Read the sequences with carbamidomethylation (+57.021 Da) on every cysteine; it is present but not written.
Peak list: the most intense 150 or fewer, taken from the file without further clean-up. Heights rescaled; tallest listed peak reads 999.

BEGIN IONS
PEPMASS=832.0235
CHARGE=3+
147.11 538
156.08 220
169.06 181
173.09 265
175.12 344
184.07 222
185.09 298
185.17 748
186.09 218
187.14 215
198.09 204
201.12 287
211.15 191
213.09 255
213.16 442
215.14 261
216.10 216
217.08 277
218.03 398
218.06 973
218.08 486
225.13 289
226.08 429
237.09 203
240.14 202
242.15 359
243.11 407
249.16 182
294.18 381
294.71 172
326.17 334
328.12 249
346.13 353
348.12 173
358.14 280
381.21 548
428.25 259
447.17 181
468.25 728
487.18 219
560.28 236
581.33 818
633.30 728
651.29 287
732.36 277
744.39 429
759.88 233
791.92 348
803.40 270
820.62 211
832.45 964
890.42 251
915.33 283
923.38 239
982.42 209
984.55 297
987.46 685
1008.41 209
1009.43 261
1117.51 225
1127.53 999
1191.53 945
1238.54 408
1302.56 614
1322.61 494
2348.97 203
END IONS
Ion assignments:
147.11 y1
226.08 b2-NH3
243.11 b2
294.18 y2
328.12 DET-H2O internal
346.13 DET internal
358.14 b3
381.21 y3
447.17 TEDT internal
468.25 y4
487.18 b4
581.33 y5
651.29 y11-H2O^2+
744.39 y6
915.33 b8-H2O
987.46 y8
1191.53 y10
1302.56 y11-NH3
Sequences that fit:
- NQDETEDTELQGM[Oxidation]NEYLSSFK 99%
Mods: oxidation on M13; Chemical formula: C103H156N26O44S; Bonds covered: 11 of 20; Taxon: Homo sapiens; Neutral mass: 2493.049 Da

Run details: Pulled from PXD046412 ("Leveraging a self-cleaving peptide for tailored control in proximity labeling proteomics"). The biological material was derived from Homo sapiens. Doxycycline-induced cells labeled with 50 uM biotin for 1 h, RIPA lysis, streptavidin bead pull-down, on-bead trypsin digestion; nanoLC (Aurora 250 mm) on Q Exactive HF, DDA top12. The sample: material: cells; extract: streptavidin pull-down of biotinylated proteins. Cleavage enzyme: trypsin. The peptides were measured on Q Exactive HF. These are deconvoluted peaks, so an ion of higher charge, the precursor included, can appear at its 1+ m/z.